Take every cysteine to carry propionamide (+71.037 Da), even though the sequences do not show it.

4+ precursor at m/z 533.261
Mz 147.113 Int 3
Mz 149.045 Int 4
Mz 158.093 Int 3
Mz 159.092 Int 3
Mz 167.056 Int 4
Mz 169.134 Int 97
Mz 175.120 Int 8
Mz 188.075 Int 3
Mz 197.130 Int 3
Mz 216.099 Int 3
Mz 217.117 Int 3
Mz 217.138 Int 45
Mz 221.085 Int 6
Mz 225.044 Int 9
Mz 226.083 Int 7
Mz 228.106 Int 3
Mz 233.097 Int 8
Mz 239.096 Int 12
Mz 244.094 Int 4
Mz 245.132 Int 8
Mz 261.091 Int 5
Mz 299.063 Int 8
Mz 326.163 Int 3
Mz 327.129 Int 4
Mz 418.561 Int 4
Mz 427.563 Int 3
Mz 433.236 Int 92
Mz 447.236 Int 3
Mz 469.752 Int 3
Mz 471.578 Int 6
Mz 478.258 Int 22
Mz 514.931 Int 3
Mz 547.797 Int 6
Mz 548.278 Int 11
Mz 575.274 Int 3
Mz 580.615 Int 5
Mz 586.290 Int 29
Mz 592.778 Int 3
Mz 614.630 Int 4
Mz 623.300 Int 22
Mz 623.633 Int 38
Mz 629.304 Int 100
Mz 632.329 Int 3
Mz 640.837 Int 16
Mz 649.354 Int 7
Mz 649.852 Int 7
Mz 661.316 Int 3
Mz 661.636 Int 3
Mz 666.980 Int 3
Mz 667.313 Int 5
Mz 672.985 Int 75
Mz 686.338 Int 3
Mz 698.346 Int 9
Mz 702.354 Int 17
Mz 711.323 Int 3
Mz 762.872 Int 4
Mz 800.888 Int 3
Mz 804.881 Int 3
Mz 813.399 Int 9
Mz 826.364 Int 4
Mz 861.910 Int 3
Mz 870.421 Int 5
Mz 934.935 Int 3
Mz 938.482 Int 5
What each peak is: 175.12 y1 +R, 447.24 y4 +GQS, 548.28 y5 +T, 702.35 y7 +PG, 478.26 y9++ +PR, 649.35 y11++ +WR, 433.24 y11+++, 471.58 y12+++ +D, 586.29 y15+++ +NTE, 629.30 y16+++ +E, 672.99 y17+++ +M, 245.13 b2 +LM, 934.94 b16++, 623.63 b16+++, 158.09 y1-NH3, 938.48 y9-NH3, 547.80 y10-NH3++, 640.84 y11-NH3++, 698.35 y12-NH3++, 762.87 y13-NH3++, 813.40 y14-NH3++, 870.42 y15-NH3++, 861.91 b15-H2O++, 217.14 a2, 216.10 internal NT, 226.08 internal EN-H2O, 233.10 internal ME-CO, 244.09 internal EN, 261.09 internal ME, 159.09 imm W, 649.85 y11++ 13C
Rank 1: LMENTEDWRPRPGTGQSR
Certainty: 0.99
Could also be: n/a
Elemental formula: C88H140N30O30S
Calculated monoisotopic mass: 2129.0072 Da
Matched intensity: 70%
Backbone bonds with an ion: 11 of 17
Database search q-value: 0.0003
Protein: PDZ and LIM domain protein 7 (PDLIM7, Q9NR12)
Precursor neutral mass: 2129.015 Da
Order taken from the database: N4-E6, W8-R9, P10-R11, P12-G13, G15-Q16

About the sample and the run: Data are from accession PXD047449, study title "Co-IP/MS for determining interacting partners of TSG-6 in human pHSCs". Sample species: Homo sapiens. Experimental condition: material: primary hepatic stellate cells; treatment: vehicle (PBS); time: 2 h; extract: anti-His tag co-immunoprecipitation. Enzyme: trypsin. Recorded with HCD fragmentation (instrument: Orbitrap Fusion).